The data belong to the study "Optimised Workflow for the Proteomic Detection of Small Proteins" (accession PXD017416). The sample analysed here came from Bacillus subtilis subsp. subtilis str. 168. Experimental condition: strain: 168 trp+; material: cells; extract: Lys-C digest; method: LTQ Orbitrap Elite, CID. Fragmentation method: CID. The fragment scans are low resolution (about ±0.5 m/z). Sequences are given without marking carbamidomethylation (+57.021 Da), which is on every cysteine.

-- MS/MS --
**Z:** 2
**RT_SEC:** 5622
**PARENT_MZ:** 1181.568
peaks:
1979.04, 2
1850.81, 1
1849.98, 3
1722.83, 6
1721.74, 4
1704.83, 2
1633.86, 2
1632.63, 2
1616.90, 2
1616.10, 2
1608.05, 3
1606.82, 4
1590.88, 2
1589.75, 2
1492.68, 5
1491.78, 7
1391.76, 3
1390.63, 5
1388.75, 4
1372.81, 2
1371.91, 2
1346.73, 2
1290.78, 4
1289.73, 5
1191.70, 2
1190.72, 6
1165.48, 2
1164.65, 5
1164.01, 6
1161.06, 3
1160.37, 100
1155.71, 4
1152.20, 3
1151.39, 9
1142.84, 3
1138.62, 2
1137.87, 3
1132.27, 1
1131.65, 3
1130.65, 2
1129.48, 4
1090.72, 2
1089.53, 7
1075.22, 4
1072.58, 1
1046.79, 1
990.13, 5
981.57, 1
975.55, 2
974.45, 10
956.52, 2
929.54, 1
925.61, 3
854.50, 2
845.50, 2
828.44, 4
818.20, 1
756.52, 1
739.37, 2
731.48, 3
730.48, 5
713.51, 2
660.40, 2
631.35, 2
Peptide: [Carbamyl]-GLGIEKDDTTVTDEDVQNELK
Assignment confidence: high, 90%
Other contenders: none
Calculated monoisotopic mass: 2361.1183 Da; Backbone bonds with an ion: 15 of 20; Source protein: Trigger factor (tig, P80698); Position in protein: 123-143; Species: Bacillus subtilis
Identified fragments: y5 at 631.35, y6-17 at 713.51, y6 at 730.48, y6+i at 731.48, b7-17 at 739.37, y7-17 at 828.44, y7 at 845.50, b8-17 at 854.50, y16^2 at 925.61, y8 at 974.45, y8+i at 975.55, y17^2 at 990.13, y19^2 at 1075.22, y9 at 1089.53, y9+i at 1090.72, y20^2 at 1131.65, b11-17 at 1155.71, y10 at 1190.72, y10+i at 1191.70, y11 at 1289.73, y11+i at 1290.78, b13 at 1388.75, y12 at 1390.63, y12+i at 1391.76, y13 at 1491.78, y13+i at 1492.68, y14-17 at 1589.75, y14-17+i at 1590.88, y14 at 1606.82, y15 at 1721.74, y15+i at 1722.83, y16 at 1849.98, y16+i at 1850.81, y17 at 1979.04